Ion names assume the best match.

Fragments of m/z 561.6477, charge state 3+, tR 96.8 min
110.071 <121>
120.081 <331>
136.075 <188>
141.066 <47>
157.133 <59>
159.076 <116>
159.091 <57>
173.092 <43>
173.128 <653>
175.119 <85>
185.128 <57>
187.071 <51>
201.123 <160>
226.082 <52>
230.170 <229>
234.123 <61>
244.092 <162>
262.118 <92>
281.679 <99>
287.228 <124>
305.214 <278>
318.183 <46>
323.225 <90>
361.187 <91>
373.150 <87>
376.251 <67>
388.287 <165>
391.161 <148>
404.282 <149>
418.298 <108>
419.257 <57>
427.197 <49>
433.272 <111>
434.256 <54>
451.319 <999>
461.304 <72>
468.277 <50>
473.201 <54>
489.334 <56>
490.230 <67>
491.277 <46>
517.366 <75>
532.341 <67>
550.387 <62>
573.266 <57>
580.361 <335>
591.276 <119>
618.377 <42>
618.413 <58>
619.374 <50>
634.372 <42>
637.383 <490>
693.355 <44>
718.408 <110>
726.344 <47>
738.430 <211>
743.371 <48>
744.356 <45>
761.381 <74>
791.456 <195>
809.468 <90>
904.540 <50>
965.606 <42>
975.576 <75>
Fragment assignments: 451.319 y1; 580.361 y2; 637.383 y3; 738.430 y4; 809.468 y5; 201.123 b2; 591.276 b5; 761.381 b7; 281.679 y2-H2O²⁺; 619.374 y3-H2O; 904.540 y6-H2O; 975.576 y7-H2O; 573.266 b5-H2O; 743.371 b7-H2O; 744.356 b7-NH3; 173.128 a2; 141.066 internal TG-H2O; 157.133 internal AL-CO; 159.076 internal TG; 173.092 internal AT; 185.128 internal AL; 187.071 internal GE; 226.082 internal EN-H2O; 234.123 internal NF-CO; 244.092 internal EN; 262.118 internal NF; 318.183 internal FVA; 361.187 internal NFV; 373.150 internal ENF-H2O; 391.161 internal ENF; 490.230 internal VENF; 120.081 Imm-F; 305.214 cleaved tag
Possible sequences:
#1 TVENFVALATGEK[TMTpro] 99%
Calculated monoisotopic mass: 1681.9211 Da
Explained intensity: 66%
Backbone bonds with an ion: 8 of 12
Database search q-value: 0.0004
From protein: Peptidyl-prolyl cis-trans isomerase C (Ppic, P30412)
Measured neutral mass: 1681.921 Da
Order taken from the database: T1-V2, E3-F5, V6-A7

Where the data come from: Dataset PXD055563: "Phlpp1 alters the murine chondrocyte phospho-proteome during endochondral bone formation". The sample is from Mus musculus. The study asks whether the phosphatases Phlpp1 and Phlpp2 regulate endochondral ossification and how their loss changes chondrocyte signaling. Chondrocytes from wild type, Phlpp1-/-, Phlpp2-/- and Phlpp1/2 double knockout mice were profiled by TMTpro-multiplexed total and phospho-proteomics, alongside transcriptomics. Experimental condition: material: chondrocytes; extract: total protein (unenriched); fraction: 02. Proteolysis was carried out with trypsin. Instrument of acquisition: Orbitrap Fusion Lumos.